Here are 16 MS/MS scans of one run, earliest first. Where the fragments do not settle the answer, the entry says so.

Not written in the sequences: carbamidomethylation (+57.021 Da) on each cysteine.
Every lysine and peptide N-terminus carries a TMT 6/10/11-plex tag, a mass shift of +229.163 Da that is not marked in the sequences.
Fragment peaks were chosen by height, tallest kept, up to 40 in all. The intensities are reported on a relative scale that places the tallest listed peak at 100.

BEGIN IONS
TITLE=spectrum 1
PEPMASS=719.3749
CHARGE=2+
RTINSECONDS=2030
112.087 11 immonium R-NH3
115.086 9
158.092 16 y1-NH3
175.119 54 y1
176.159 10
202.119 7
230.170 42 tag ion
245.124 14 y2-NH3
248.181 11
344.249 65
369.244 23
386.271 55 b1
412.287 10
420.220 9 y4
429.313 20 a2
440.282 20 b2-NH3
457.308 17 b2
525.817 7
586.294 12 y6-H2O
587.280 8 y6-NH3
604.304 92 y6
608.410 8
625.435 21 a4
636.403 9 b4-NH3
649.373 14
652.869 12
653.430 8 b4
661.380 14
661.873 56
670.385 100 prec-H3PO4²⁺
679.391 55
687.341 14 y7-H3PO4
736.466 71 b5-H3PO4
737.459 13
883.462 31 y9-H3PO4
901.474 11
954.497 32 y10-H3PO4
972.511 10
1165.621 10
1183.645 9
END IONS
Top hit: RAPVT[+79.9663]PSSASR (99%)

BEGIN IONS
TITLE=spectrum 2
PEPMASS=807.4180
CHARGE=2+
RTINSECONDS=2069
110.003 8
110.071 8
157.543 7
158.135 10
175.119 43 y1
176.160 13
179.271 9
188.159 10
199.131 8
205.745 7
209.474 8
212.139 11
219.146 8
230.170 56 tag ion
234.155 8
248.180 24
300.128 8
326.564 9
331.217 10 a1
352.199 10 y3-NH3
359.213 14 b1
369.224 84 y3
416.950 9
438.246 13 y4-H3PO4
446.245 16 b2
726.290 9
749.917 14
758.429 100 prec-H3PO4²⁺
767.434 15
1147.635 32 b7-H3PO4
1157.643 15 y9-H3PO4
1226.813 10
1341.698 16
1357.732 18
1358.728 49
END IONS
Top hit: ESTSSKS[+79.9663]PPR (90%)

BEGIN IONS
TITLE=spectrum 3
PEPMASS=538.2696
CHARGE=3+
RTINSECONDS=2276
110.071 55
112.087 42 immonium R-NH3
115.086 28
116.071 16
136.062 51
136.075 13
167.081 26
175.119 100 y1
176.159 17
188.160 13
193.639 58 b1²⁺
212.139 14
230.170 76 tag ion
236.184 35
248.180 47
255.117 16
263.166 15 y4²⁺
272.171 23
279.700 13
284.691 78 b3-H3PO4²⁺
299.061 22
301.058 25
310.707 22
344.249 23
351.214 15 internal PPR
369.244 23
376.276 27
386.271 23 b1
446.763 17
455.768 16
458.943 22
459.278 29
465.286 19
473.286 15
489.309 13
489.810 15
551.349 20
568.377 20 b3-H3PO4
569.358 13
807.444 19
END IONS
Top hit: RLS[+79.9663]PSAS[+79.9663]PPRR (55%) / RLS[+79.9663]PS[+79.9663]ASPPRR (30%)
These differ only in where the modification sits.

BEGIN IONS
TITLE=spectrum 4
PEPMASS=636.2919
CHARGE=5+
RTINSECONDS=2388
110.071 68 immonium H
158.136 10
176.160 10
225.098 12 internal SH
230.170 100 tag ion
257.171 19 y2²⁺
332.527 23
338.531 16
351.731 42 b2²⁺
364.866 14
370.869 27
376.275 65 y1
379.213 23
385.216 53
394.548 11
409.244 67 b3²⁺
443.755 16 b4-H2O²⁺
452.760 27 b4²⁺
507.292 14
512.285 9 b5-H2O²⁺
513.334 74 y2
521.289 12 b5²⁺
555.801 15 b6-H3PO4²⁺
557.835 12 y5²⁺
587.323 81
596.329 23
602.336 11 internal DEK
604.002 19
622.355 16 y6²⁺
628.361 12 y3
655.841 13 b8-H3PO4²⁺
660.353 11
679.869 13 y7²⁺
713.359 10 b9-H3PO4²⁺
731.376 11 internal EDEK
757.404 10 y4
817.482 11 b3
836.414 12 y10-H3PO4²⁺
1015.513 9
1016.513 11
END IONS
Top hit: KDDSHS[+79.9663]AEDS[+79.9663]EDEKEDHK (60%) / KDDS[+79.9663]HSAEDS[+79.9663]EDEKEDHK (40%)
These differ only in where the modification sits.

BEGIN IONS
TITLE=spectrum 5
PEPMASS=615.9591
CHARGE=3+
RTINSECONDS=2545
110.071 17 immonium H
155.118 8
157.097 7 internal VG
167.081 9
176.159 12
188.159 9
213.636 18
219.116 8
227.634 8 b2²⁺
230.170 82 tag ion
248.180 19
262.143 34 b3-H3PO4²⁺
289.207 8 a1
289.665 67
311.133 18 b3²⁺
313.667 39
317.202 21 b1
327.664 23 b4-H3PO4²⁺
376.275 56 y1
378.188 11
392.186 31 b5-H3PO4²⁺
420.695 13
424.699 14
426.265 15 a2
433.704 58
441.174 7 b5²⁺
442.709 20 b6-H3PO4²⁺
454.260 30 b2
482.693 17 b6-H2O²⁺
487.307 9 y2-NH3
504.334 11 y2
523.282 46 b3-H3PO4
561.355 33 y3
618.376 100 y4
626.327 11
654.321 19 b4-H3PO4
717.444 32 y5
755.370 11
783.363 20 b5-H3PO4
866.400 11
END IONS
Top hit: SHS[+79.9663]METM[+15.9949]VGGQK (99%)

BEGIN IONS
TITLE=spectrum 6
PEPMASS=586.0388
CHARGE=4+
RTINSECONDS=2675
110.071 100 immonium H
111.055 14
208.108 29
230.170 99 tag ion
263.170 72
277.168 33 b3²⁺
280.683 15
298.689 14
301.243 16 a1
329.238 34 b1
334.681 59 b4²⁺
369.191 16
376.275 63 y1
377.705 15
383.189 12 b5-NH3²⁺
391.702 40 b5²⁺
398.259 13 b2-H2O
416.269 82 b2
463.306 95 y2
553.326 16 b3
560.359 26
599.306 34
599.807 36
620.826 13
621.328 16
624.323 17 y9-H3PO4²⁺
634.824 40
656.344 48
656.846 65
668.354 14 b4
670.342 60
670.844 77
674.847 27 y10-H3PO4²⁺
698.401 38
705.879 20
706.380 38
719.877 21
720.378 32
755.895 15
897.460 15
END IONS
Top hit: VSHDNLTVERDESS[+79.9663]SK (50%) / VSHDNLTVERDES[+79.9663]SSK (40%) / VSHDNLT[+79.9663]VERDESSSK (5%)
These differ only in where the modification sits.

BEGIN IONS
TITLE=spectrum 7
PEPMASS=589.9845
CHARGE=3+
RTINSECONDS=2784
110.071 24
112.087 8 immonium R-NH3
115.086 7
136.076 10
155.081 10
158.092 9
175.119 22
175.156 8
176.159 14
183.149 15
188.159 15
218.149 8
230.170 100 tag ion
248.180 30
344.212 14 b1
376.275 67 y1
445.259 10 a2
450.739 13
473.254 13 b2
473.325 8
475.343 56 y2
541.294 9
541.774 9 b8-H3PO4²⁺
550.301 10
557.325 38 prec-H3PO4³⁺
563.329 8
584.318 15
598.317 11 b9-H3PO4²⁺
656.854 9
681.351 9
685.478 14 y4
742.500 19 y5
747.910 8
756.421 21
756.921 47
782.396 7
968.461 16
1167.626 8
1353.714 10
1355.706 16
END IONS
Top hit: NES[+79.9663]RTEGPIVK (65%) / NESRT[+79.9663]EGPIVK (35%)
These differ only in where the modification sits.

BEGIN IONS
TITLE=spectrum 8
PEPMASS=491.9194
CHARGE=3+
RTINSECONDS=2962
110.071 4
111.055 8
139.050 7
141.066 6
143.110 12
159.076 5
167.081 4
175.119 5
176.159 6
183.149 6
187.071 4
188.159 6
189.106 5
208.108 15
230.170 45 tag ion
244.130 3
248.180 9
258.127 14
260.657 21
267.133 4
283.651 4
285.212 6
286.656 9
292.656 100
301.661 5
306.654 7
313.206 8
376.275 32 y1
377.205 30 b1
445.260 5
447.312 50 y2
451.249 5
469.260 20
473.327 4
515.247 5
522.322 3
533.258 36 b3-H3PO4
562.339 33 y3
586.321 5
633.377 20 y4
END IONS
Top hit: M[+15.9949]SS[+79.9663]PLADAK (80%) / M[+15.9949]S[+79.9663]SPLADAK (20%)
These differ only in where the modification sits.

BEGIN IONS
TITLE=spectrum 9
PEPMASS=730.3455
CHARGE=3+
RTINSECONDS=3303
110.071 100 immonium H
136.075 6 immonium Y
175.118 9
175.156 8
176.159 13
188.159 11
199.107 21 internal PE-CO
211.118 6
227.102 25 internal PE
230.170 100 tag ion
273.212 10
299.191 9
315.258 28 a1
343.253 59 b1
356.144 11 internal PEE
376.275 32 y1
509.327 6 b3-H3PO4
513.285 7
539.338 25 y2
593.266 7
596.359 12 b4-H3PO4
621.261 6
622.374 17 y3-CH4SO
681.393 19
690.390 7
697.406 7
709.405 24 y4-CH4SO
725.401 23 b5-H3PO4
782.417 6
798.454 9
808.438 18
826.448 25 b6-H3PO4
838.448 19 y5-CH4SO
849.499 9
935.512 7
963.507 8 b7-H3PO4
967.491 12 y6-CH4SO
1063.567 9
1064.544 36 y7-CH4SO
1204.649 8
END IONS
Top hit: LPS[+79.9663]SETHPEESM[+15.9949]YK (50%) / LPSS[+79.9663]ETHPEESM[+15.9949]YK (30%) / LPSSET[+79.9663]HPEESM[+15.9949]YK (10%) / LPSSETHPEES[+79.9663]M[+15.9949]YK (5%)
These differ only in where the modification sits.

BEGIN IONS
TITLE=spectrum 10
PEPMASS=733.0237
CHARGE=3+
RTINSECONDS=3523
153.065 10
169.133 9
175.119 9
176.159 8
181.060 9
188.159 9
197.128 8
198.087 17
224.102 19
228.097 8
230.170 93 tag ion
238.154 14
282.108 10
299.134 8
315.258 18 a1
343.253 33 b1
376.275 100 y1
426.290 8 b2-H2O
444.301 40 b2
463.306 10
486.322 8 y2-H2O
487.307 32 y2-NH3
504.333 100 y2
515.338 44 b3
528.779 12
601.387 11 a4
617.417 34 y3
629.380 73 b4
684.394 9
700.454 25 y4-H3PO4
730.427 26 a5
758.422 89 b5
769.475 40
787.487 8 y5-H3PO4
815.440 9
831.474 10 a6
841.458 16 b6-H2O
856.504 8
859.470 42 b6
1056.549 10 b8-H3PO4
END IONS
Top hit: LTANETQS[+79.9663]ASST[+79.9663]LQK (65%) / LTANETQS[+79.9663]ASS[+79.9663]TLQK (20%) / LTANETQS[+79.9663]AS[+79.9663]STLQK (5%) / LTANETQSAS[+79.9663]ST[+79.9663]LQK (5%)
These differ only in where the modification sits.

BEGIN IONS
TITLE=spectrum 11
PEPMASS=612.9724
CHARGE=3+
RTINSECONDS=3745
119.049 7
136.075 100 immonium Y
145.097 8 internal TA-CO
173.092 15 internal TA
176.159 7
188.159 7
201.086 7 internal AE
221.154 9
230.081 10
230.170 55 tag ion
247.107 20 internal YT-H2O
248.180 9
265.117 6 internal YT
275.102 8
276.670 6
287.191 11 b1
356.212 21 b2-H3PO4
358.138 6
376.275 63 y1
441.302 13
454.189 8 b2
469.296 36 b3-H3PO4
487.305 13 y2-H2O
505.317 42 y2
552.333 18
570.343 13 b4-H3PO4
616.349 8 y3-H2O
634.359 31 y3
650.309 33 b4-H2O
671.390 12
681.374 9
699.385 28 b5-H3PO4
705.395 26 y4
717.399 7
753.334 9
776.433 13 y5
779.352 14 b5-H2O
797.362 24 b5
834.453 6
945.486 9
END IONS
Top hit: GS[+79.9663]ITEYTAAEEK (99%)

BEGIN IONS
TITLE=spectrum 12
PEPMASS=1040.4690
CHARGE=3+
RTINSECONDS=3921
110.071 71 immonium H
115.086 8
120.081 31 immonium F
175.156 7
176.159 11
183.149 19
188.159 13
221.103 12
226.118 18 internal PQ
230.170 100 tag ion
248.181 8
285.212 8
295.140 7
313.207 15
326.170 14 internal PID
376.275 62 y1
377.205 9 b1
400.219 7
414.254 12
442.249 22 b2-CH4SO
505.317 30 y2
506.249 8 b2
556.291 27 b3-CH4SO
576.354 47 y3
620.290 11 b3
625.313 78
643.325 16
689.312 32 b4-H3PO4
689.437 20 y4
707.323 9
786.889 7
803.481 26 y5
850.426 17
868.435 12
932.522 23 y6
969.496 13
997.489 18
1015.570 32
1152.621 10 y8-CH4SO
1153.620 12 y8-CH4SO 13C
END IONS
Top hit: M[+15.9949]ENS[+79.9663]PQFPIDGCTTHM[+15.9949]ENLAEK (45%) / M[+15.9949]ENSPQFPIDGCTT[+79.9663]HM[+15.9949]ENLAEK (25%) / M[+15.9949]ENSPQFPIDGCT[+79.9663]THM[+15.9949]ENLAEK (20%)
These differ only in where the modification sits.

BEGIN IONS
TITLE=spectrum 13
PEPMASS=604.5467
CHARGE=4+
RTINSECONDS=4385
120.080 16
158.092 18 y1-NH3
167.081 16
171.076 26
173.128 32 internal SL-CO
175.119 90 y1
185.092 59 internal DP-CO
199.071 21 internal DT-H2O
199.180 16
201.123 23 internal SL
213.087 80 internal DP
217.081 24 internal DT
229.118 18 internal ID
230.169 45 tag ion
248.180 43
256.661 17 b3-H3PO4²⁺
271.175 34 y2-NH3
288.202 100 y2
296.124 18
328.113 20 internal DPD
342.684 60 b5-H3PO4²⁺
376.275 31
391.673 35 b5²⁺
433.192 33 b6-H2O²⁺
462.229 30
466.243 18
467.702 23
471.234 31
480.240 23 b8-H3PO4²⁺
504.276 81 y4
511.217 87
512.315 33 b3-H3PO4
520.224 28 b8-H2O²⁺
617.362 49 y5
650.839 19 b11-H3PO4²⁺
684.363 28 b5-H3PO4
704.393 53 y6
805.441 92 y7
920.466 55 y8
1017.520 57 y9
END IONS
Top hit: RGS[+79.9663]GDTSSLIDPDTSLSELR (99%)

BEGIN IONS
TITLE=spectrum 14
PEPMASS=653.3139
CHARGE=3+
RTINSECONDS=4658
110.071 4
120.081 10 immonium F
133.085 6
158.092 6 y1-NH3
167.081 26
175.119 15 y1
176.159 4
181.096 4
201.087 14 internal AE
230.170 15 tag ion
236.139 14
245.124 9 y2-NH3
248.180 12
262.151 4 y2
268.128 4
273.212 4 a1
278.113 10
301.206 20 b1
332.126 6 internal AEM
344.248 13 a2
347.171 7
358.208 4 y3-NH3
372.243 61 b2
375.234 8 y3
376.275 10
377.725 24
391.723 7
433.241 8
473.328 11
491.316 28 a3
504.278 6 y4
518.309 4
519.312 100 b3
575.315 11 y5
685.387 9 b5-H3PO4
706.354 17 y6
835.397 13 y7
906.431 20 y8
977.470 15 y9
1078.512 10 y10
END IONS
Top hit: AAFPS[+79.9663]PTAAEMAEISR (99%)

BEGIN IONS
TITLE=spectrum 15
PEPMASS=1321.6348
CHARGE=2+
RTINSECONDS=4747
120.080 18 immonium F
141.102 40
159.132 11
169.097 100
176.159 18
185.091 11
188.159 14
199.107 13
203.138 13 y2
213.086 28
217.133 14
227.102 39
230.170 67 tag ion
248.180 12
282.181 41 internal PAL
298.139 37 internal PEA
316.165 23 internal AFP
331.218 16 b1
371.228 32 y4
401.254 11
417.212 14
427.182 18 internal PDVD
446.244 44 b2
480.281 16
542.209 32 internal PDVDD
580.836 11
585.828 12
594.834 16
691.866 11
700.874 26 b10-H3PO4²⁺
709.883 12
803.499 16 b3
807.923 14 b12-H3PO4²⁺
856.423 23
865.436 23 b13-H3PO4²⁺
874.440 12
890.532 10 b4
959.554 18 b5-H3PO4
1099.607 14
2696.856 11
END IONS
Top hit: TDKSS[+79.9663]ASAPDVDDPEAFPALA (80%) / TDKSSAS[+79.9663]APDVDDPEAFPALA (15%)
These differ only in where the modification sits.

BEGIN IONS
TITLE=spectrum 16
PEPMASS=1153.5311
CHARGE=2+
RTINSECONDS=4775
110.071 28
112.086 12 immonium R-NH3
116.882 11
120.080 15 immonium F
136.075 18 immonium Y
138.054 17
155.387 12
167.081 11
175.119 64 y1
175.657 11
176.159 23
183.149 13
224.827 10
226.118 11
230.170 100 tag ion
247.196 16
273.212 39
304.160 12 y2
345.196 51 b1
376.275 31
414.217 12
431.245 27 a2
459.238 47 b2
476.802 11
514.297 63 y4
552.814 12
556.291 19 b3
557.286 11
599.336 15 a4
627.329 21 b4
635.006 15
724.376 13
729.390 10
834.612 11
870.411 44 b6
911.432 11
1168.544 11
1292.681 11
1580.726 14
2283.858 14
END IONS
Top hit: DNPAQDFSTLYGSS[+79.9663]PLER (50%) / DNPAQDFS[+79.9663]TLYGSSPLER (20%) / DNPAQDFST[+79.9663]LYGSSPLER (10%) / DNPAQDFSTLYGS[+79.9663]SPLER (5%)
These differ only in where the modification sits.

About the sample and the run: The sample material stems from Homo sapiens. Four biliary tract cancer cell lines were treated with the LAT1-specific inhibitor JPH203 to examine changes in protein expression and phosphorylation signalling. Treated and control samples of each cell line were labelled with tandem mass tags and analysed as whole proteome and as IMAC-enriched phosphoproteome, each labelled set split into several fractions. Recorded for this sample: strain: KKU-100; material: biliary tract cancer cells; extract: IMAC phosphopeptide enrichment. Enzyme used for proteolysis: trypsin. Spectra from Q Exactive.